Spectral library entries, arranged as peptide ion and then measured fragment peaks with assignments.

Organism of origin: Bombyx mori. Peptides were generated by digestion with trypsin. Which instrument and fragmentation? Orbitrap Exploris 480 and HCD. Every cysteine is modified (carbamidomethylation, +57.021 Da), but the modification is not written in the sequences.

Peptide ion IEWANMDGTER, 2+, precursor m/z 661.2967
- [1208.505,109] <y10>
- [1079.461,494] <y9>
- [1064.504,44]
- [1063.484,89]
- [1062.437,46] <y9-NH3>
- [966.449,46]
- [938.418,42]
- [893.381,525] <y8>
- [876.352,56] <y8-NH3>
- [867.376,104]
- [822.342,470] <y7>
- [805.315,58] <y7-NH3>
- [728.418,78]
- [727.415,55]
- [708.300,161] <y6>
- [578.276,42]
- [577.259,194] <y5>
- [532.253,119]
- [477.184,52]
- [462.232,394] <y4>
- [429.216,59] <b3>
- [424.257,44]
- [340.125,43]
- [311.172,160]
- [298.119,56]
- [258.124,78] <int WA>
- [253.093,42]
- [243.135,270] <b2>
- [230.129,98] <int WA-CO>
- [225.099,47]
- [215.139,357] <a2>
- [197.129,168]
- [187.087,44]
- [175.119,179] <y1>
- [169.134,371]
- [169.098,66]
- [159.092,1000] <imm. W>
- [158.095,44] <y1-NH3>
- [147.113,50]
- [143.082,60]
Match confidence: 0.99

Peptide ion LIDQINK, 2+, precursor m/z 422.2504
- [745.385,177]
- [688.399,81]
- [646.316,412]
- [629.288,30]
- [589.331,387]
- [572.307,25]
- [533.234,99]
- [502.299,61] <y4>
- [431.262,107]
- [404.188,75]
- [387.161,37]
- [374.242,30] <y3>
- [329.182,49]
- [301.187,88]
- [290.146,45]
- [272.135,54]
- [261.156,299] <y2>
- [255.171,55]
- [244.130,73] <y2-NH3>
- [243.145,32] <y2-H2O>
- [227.176,348] <b2>
- [226.119,69]
- [216.098,109]
- [209.165,32] <b2-H2O>
- [204.135,31]
- [199.181,30] <a2>
- [197.129,176]
- [181.170,37]
- [175.119,113]
- [171.113,42]
- [169.134,494]
- [159.076,22]
- [158.092,23]
- [147.113,91] <y1>
- [143.118,48]
- [130.087,44] <y1-NH3>
- [129.101,177] <y1-H2O>
- [128.107,1000]
- [120.081,38]
- [114.091,70]
Match confidence: 0.95

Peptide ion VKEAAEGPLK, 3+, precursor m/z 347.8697
- [685.386,116] <y7>
- [543.316,200] <y5>
- [525.303,271] <y5-H2O>
- [499.291,106] <b5>
- [437.213,94]
- [428.217,127]
- [414.272,699] <y4>
- [400.216,118]
- [383.234,100]
- [357.251,245] <y3>
- [357.178,248]
- [331.159,109]
- [322.189,192]
- [301.190,105]
- [287.641,138]
- [268.136,91]
- [266.114,269]
- [260.197,214] <y2>
- [240.134,120]
- [237.161,89]
- [236.150,176]
- [228.170,92] <b2>
- [227.636,116]
- [213.639,116]
- [207.640,104] <y4 2+>
- [207.113,93]
- [201.087,90]
- [200.139,106]
- [183.149,201]
- [183.114,94]
- [179.129,238] <y3 2+>
- [175.120,161]
- [155.082,442]
- [147.113,798] <y1>
- [136.076,370]
- [130.086,441] <y1-NH3>
- [129.102,1000] <y1-H2O>
- [127.087,271]
- [120.081,386]
- [110.071,306]
Match confidence: 0.99

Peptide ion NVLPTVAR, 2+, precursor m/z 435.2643
- [687.379,271]
- [656.410,391] <y6>
- [621.373,752]
- [616.344,70]
- [543.325,767] <y5>
- [526.299,66] <y5-NH3>
- [517.273,94]
- [469.183,100]
- [458.309,595]
- [446.271,77] <y4>
- [412.162,86]
- [402.246,155]
- [288.204,100]
- [272.166,104] <y5 2+>
- [271.177,128]
- [261.160,122]
- [249.098,1000]
- [225.123,72]
- [221.104,860]
- [214.119,386] <b2>
- [186.124,898] <a2>
- [185.129,137]
- [176.082,113]
- [175.119,497] <y1>
- [171.113,64]
- [169.097,109]
- [166.062,77]
- [158.093,106] <y1-NH3>
- [157.134,280]
- [147.113,189]
- [144.066,102]
- [143.118,71]
- [141.103,88]
- [136.076,439]
- [130.086,110]
- [129.102,189]
- [126.055,73]
- [120.081,142]
- [110.071,315]
- [102.055,67]
Match confidence: 0.99